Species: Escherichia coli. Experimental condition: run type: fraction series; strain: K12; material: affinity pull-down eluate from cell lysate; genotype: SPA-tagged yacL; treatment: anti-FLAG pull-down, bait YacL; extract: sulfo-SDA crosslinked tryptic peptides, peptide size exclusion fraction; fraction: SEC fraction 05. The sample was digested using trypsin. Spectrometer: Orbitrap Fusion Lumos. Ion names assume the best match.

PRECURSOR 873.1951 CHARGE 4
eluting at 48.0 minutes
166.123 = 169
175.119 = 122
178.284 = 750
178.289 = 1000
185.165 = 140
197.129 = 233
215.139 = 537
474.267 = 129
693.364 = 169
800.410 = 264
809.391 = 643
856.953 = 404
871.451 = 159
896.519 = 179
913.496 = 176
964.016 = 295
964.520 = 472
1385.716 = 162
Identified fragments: y12 at 1385.716, y12(2+) at 693.364, y14(2+) +DV at 800.410, y15(2+) +L at 856.953, y16(2+) +L at 913.496, y17(2+) +T at 964.016, b7 at 871.451, a2 at 215.139, y17(2+)+i at 964.520
Matches: {"ELEETIRPYDM[Oxidation]GITLLDVNFQAARPPEEVK": 0.60}